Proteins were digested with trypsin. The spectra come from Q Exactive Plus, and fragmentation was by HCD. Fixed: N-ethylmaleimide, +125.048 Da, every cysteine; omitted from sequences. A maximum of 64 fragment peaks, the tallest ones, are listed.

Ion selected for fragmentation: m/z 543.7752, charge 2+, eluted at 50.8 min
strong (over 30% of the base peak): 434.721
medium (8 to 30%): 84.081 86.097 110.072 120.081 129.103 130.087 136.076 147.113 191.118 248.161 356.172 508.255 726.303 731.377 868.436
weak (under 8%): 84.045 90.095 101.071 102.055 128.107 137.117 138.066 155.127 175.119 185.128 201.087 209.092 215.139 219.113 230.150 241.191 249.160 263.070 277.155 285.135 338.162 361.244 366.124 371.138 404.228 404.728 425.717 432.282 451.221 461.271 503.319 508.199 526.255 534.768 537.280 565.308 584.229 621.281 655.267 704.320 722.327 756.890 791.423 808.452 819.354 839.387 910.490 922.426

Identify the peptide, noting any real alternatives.
  AFHCAAITK	firm

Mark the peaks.
84.081: imm(K-NH3)
86.097: imm(L/I)
110.072: imm(H)
120.081: imm(F)
129.103: y1-H2O+
130.087: y1-NH3+
147.113: y1+
185.128: int(AI)
191.118: a2+
215.139: int(IT)
219.113: b2+
230.150: y2-H2O+
248.161: y2+
285.135: int(FH)
338.162: b3-H2O+
356.172: b3+
361.244: y3+
366.124: int(HC)
371.138: int(CAA)
425.717: y7-H2O++
432.282: y4+
434.721: y7++
503.319: y5+
508.199: int(HCAA)
508.255: y8++
534.768: p-H2O++
584.229: b4+
655.267: b5+
726.303: b6+
731.377: y6+
839.387: b7+
868.436: y7+
922.426: b8-H2O+

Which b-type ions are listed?
b2, b3, b4, b5, b6 and b7.

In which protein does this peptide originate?
transketolase (Tkt, Q9VHN7), residues 226 to 234.